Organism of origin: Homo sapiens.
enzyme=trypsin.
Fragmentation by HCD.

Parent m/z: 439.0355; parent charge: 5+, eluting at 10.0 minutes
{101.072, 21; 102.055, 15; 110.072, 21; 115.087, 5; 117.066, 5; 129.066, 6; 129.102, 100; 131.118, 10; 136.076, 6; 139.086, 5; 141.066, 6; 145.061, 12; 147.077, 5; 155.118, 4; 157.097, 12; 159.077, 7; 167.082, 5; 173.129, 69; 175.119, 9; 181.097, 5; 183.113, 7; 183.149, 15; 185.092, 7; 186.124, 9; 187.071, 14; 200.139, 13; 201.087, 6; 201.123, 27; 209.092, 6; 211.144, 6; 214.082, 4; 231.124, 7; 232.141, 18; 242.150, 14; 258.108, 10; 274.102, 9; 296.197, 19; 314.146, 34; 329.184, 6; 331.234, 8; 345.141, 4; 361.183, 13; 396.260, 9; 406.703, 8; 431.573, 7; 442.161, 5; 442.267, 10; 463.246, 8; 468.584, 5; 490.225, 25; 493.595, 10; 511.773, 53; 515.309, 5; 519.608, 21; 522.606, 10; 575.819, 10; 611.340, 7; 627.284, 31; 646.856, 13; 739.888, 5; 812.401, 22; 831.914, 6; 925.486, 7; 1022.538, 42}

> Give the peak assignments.
175.119 y1 +R
232.141 y2 +G
361.183 y3 +E
181.097 y3 2+
490.225 y4 +E
627.284 y5 +H
314.146 y5 2+
812.401 y7 +GK
406.703 y7 2+
925.486 y8 +L
463.246 y8 2+
1022.538 y9 +P
511.773 y9 2+
575.819 y10 2+ +K
611.340 y11 2+ +A
646.856 y12 2+ +A
431.573 y12 3+
739.888 y14 2+ +GE
493.595 y14 3+
522.606 y15 3+ +S
201.123 b2 +LS
442.267 b4 +LQ
183.113 b2-H2O
296.197 b3-H2O
173.129 a2
117.066 int(SG-CO)
145.061 int(SG)
157.097 int(PS-CO)
159.077 int(GE-CO)
167.082 int(PS-H2O)
183.149 int(PL-CO)
185.092 int(PS)
186.124 int(GK)
187.071 int(GE)
200.139 int(AK)
201.087 int(EA)
211.144 int(PL)
242.150 int(LQ)
258.108 int(GEA)
274.102 int(SGE)
329.184 int(SLQ)
345.141 int(SGEA)
396.260 int(KPLG)
101.072 Imm-Q
102.055 Imm-E
110.072 Imm-H

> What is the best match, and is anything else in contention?
LSLQPSSGEAAKPLGKHEEGR (confidence 99%)